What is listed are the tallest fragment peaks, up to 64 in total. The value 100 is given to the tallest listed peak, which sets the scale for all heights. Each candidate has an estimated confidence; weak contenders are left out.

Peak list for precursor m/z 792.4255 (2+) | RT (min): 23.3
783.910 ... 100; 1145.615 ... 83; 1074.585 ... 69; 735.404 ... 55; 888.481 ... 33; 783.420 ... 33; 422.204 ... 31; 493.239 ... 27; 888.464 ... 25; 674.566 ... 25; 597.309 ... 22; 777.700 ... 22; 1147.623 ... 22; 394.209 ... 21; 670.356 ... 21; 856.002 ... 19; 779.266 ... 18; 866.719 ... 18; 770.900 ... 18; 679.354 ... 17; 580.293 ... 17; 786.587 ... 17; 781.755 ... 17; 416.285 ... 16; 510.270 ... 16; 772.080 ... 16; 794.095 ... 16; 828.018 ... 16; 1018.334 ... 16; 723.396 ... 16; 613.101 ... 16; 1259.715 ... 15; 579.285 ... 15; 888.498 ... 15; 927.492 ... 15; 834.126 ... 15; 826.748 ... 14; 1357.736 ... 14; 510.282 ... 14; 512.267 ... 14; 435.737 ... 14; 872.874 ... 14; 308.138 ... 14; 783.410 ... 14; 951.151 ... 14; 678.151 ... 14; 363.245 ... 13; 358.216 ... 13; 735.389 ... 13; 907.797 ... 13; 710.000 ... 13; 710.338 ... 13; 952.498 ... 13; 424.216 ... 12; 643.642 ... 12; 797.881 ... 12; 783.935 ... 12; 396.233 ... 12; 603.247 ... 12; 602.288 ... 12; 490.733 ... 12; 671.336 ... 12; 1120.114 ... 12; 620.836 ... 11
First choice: NPNIASVQTNEVGLK, fairly high
Formula: C67H114N20O24 | Error: +3.1 ppm | Explained intensity: 42% | Bond coverage: 6 of 14 | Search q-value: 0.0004 | Observed mass: 1582.836 Da | Stretches of unproven order: P2-I4, Q8-E11, V12-K15
Identified fragments: b3-H2O = 308.138, y4 = 416.285, b4-NH3 = 422.204, y8-H2O 2+ = 435.737, b5-NH3 = 493.239, b5 = 510.270, b6-H2O = 579.285, b6 = 597.309, b7-NH3 = 679.354, y14 2+ = 735.404, p-H2O 2+ = 783.420, p-NH3 2+ = 783.910, y8 = 888.481, y10 = 1074.585, y11 = 1145.615

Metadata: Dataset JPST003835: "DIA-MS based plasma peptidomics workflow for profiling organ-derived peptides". Sample species: Mus musculus. Recorded for this sample: material: liver; extract: endogenous peptide extract. The workflow contained no protease digestion step. MS instrument: timsTOF HT.